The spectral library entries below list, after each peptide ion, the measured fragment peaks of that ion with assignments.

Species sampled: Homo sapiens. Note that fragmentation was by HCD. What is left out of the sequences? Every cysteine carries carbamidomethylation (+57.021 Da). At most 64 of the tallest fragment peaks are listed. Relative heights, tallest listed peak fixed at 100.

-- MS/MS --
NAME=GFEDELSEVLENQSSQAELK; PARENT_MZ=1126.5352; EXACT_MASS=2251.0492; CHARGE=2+
| mz | Abund | ion |
| --- | --- | --- |
| 120.081 | 100 | immonium F |
| 120.088 | 6 |  |
| 125.817 | 5 |  |
| 129.103 | 19 | y1-H2O |
| 130.087 | 20 | y1-NH3 |
| 147.113 | 18 | y1 |
| 167.836 | 5 |  |
| 177.103 | 52 | a2 |
| 181.061 | 8 |  |
| 198.307 | 7 |  |
| 199.611 | 9 |  |
| 205.097 | 11 | b2 |
| 227.067 | 10 | int(ED-H2O) |
| 243.134 | 9 | int(EL) |
| 245.077 | 34 | int(ED) |
| 245.165 | 9 |  |
| 260.197 | 43 | y2 |
| 261.126 | 8 |  |
| 277.117 | 15 | int(FE) |
| 312.160 | 11 |  |
| 335.608 | 8 |  |
| 338.100 | 8 |  |
| 358.161 | 12 | int(DEL) |
| 371.229 | 20 | y3-H2O |
| 389.240 | 15 | y3 |
| 441.184 | 10 |  |
| 450.165 | 10 |  |
| 460.277 | 37 | y4 |
| 550.222 | 12 |  |
| 675.369 | 44 | y6 |
| 760.315 | 10 | b7-H2O |
| 762.397 | 39 | y7 |
| 1004.503 | 45 | y9 |
| 1133.551 | 38 | y10 |
| 1134.536 | 11 |  |
| 1246.633 | 36 | y11 |
| 1346.704 | 14 |  |
| 1561.797 | 18 |  |
Certainty: 0.99

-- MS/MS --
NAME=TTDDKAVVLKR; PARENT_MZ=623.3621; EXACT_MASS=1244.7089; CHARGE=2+
| mz | Abund | ion |
| --- | --- | --- |
| 112.076 | 2 |  |
| 120.081 | 2 |  |
| 129.103 | 34 |  |
| 130.087 | 15 |  |
| 147.113 | 3 |  |
| 157.098 | 10 |  |
| 158.093 | 2 | y1-NH3 |
| 175.108 | 9 | a2 |
| 175.120 | 43 | y1 |
| 185.093 | 9 | b2-H2O |
| 203.103 | 17 | b2 |
| 209.092 | 2 |  |
| 217.082 | 2 | int(TD) |
| 226.119 | 14 |  |
| 234.145 | 7 |  |
| 244.130 | 7 | int(DK) |
| 256.094 | 2 |  |
| 270.183 | 3 | int(AVV) |
| 277.119 | 6 |  |
| 297.157 | 2 |  |
| 300.120 | 8 | b3-H2O |
| 303.213 | 11 | y2 |
| 318.131 | 3 | b3 |
| 323.136 | 8 |  |
| 332.110 | 7 | int(TDD) |
| 341.147 | 3 |  |
| 347.230 | 9 |  |
| 359.157 | 2 | int(DDK) |
| 371.120 | 3 |  |
| 399.273 | 2 | y3-NH3 |
| 407.288 | 15 | y7(2+) |
| 412.183 | 3 |  |
| 415.147 | 3 | b4-H2O |
| 416.299 | 18 | y3 |
| 430.196 | 6 | int(DDKA) |
| 433.158 | 14 | b4 |
| 464.802 | 22 | y8(2+) |
| 511.362 | 2 |  |
| 513.308 | 3 | y9-H2O(2+) |
| 515.367 | 40 | y4 |
| 515.435 | 2 |  |
| 522.314 | 18 | y9(2+) |
| 529.259 | 3 |  |
| 543.242 | 2 | b5-H2O |
| 561.251 | 3 | b5 |
| 563.833 | 3 | y10-H2O(2+) |
| 572.843 | 12 | y10(2+) |
| 592.341 | 11 |  |
| 596.844 | 2 |  |
| 601.348 | 5 |  |
| 614.277 | 9 | b6-H2O |
| 614.358 | 4 | parent-H2O(2+) |
| 614.437 | 59 | y5 |
| 614.858 | 10 |  |
| 632.290 | 11 | b6 |
| 668.447 | 3 | y6-NH3 |
| 685.473 | 100 | y6 |
| 731.365 | 8 | b7 |
| 813.567 | 36 | y7 |
| 830.427 | 3 | b8 |
| 928.594 | 14 | y8 |
| 943.519 | 2 | b9 |
| 1026.604 | 2 | y9-NH3 |
| 1043.625 | 34 | y9 |
Certainty: 0.99

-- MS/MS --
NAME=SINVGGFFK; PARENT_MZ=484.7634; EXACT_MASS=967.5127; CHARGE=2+
| mz | Abund | ion |
| --- | --- | --- |
| 120.081 | 7 | immonium F |
| 128.107 | 5 |  |
| 129.102 | 4 | y1-H2O |
| 130.086 | 2 | y1-NH3 |
| 147.113 | 4 | y1 |
| 169.097 | 1 |  |
| 173.128 | 100 | a2 |
| 186.123 | 10 | int(NV-CO) |
| 201.123 | 15 | b2 |
| 214.118 | 4 | int(NV) |
| 228.133 | 2 | int(IN) |
| 262.118 | 6 | int(GGF) |
| 276.170 | 2 | y2-H2O |
| 294.181 | 12 | y2 |
| 315.166 | 11 | b3 |
| 328.161 | 3 | int(NVGG) |
| 332.675 | 1 |  |
| 333.191 | 1 |  |
| 361.187 | 1 | int(VGGF) |
| 367.678 | 2 |  |
| 381.191 | 2 |  |
| 409.186 | 2 | int(GGFF) |
| 430.208 | 3 |  |
| 441.249 | 4 | y3 |
| 447.234 | 4 |  |
| 458.201 | 3 |  |
| 475.229 | 3 |  |
| 480.260 | 1 | y4-H2O |
| 498.270 | 5 | y4 |
| 555.292 | 36 | y5 |
| 577.278 | 1 |  |
| 594.301 | 2 |  |
| 605.271 | 2 |  |
| 622.295 | 2 |  |
| 654.360 | 15 | y6 |
| 664.343 | 3 |  |
| 733.366 | 1 |  |
| 751.376 | 11 | y7-NH3 |
| 768.402 | 60 | y7 |
| 779.372 | 1 |  |
| 892.458 | 1 |  |
Certainty: 0.99

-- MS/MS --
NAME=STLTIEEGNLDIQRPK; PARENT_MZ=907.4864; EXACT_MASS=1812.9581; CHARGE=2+
| mz | Abund | ion |
| --- | --- | --- |
| 110.071 | 12 |  |
| 116.071 | 11 |  |
| 120.081 | 9 |  |
| 129.066 | 7 |  |
| 129.102 | 11 | y1-H2O |
| 130.086 | 10 | y1-NH3 |
| 136.076 | 7 |  |
| 143.081 | 11 |  |
| 147.113 | 11 | y1 |
| 161.092 | 18 | a2 |
| 171.076 | 20 | b2-H2O |
| 175.119 | 54 |  |
| 187.144 | 53 | int(TL-CO) |
| 189.087 | 44 | b2 |
| 197.128 | 24 | int(TL-H2O) |
| 215.139 | 52 | int(TL) |
| 243.134 | 9 | int(IE) |
| 244.166 | 25 | y2 |
| 259.092 | 7 | int(EE) |
| 269.124 | 11 |  |
| 284.160 | 75 | b3-H2O |
| 288.203 | 10 |  |
| 292.129 | 9 |  |
| 298.176 | 13 | int(TLT-H2O) |
| 302.172 | 9 | b3 |
| 316.186 | 7 | int(TLT) |
| 320.160 | 10 |  |
| 326.170 | 7 | int(TIE-H2O) |
| 343.160 | 6 | int(NLD) |
| 344.182 | 15 | int(TIE) |
| 358.197 | 9 |  |
| 359.193 | 9 |  |
| 367.197 | 16 |  |
| 385.208 | 100 | b4-H2O |
| 385.256 | 19 |  |
| 400.266 | 13 | y3 |
| 403.218 | 42 | b4 |
| 406.172 | 13 |  |
| 470.297 | 7 |  |
| 498.290 | 17 | b5-H2O |
| 528.325 | 16 | y4 |
| 624.379 | 7 | y5-NH3 |
| 633.298 | 9 |  |
| 641.409 | 62 | y5 |
| 676.442 | 7 |  |
| 685.358 | 8 |  |
| 713.357 | 12 |  |
| 756.436 | 28 | y6 |
| 862.479 | 6 |  |
| 863.473 | 33 |  |
| 869.521 | 18 | y7 |
| 889.445 | 9 |  |
| 890.343 | 9 |  |
| 890.456 | 12 |  |
| 983.562 | 13 | y8 |
| 1023.564 | 10 | y9-NH3 |
| 1040.584 | 61 | y9 |
| 1151.615 | 12 | y10-H2O |
| 1169.625 | 45 | y10 |
| 1281.664 | 12 |  |
| 1298.670 | 54 | y11 |
| 1411.742 | 9 | y12 |
| 1412.753 | 13 | y12+i |
| 1486.267 | 7 |  |
Certainty: 0.99